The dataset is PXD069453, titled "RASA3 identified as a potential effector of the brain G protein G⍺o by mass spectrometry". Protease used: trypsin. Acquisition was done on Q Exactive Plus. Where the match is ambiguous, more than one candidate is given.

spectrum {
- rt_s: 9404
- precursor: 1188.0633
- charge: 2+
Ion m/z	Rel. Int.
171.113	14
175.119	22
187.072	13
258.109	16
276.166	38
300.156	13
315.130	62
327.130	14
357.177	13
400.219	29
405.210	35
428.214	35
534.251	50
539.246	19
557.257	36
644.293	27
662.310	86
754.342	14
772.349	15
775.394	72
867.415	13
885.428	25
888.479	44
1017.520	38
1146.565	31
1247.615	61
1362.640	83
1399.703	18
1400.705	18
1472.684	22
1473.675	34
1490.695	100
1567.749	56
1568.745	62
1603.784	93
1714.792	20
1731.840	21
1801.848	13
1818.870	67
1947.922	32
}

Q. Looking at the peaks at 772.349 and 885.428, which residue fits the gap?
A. Delta = 113.079; match: leucine or isoleucine (L/I) (residue mass 113.084).

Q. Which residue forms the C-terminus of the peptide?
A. Arginine [R].

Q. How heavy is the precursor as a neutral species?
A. A neutral mass of 2374.112 Da follows from (m/z − 1.00728) × 2.

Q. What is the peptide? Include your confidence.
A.
1. DAAGLESQLQDTQ[Deamidated]ELLQEETR, probability 99%

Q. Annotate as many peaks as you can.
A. 175.119 is y1, 276.166 is y2, 405.210 is y3, 534.251 is y4, 662.310 is y5, 775.394 is y6, 888.479 is y7, 1017.520 is y8, 1146.565 is y9, 1247.615 is y10, 1362.640 is y11, 1490.695 is y12, 1603.784 is y13, 1731.840 is y14, 1818.870 is y15, 1947.922 is y16, 187.072 is b2, 258.109 is b3, 315.130 is b4, 428.214 is b5, 557.257 is b6, 644.293 is b7, 772.349 is b8, 885.428 is b9, 1472.684 is y12-H2O, 1473.675 is y12-NH3, 1801.848 is y15-NH3, 539.246 is b6-H2O, 754.342 is b8-H2O, 867.415 is b9-H2O, 400.219 is a5, 171.113 is int. GL, 300.156 is int. GLE, 357.177 is int. LQD

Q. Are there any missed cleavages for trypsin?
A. No site was missed.

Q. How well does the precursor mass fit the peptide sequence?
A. m/z (calc) = 1188.0641; error = -0.7 ppm.

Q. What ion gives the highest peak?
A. The peak at m/z 1490.695 belongs to y12, i.e. the last 12 residues (QDTQELLQEETR), charge 1+.

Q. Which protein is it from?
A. Myosin-10 (Myh10, Q61879), residues 1309 to 1329.